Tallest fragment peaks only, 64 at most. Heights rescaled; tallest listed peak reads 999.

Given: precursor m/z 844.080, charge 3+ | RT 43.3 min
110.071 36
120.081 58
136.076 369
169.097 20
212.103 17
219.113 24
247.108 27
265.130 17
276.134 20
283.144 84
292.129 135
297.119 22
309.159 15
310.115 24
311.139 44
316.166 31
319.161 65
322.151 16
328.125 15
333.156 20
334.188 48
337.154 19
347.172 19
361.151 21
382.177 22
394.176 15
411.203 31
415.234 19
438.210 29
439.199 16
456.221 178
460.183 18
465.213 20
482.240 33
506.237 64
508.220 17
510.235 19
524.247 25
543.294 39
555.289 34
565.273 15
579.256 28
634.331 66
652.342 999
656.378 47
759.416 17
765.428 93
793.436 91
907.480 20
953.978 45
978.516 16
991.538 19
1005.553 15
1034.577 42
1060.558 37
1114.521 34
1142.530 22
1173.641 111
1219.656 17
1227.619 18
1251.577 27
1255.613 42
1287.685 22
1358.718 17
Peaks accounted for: 110.07 H immonium, 120.08 F immonium, 136.08 Y immonium, 169.10 int PA, 212.10 int NP, 219.11 int FA, 283.14 int YF-CO, 292.13 b3, 310.12 int HGD, 311.14 int YF, 316.17 int PAF, 319.16 y3, 333.16 int FAN, 334.19 int PVH, 382.18 int AYF, 411.20 a4, 415.23 int PAFV, 438.21 y4-H2O, 439.20 b4, 456.22 y4, 482.24 a5, 506.24 int PVHGD, 510.24 b5, 543.29 int PAFVQ, 555.29 y5, 634.33 y6-H2O, 652.34 y6, 656.38 int PAFVQI, 765.43 y7, 953.98 y17++, 1114.52 y10, 1251.58 y11
Potential peptides:
1. GAYFANPAFVQIHPTC(triox)IPVHGDK - 0.85
2. another sequence or form - 0.15
Formula: C115H168N30O33S
Theoretical neutral mass: 2529.2111 Da
Matched intensity: 77%
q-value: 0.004
Source protein: succinate dehydrogenase (sdhA, A0A0S3UKA6)
Location: 256-278
Protein's organism: Prevotella intermedia
Precursor neutral mass: 2529.218 Da

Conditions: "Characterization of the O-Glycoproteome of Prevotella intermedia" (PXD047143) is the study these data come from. In terms of species, the sample is from Prevotella intermedia ATCC 25611 = DSM 20706. Recorded for this sample: strain: ATCC 25611. Protease used: trypsin. The spectra were recorded on Orbitrap Fusion Lumos.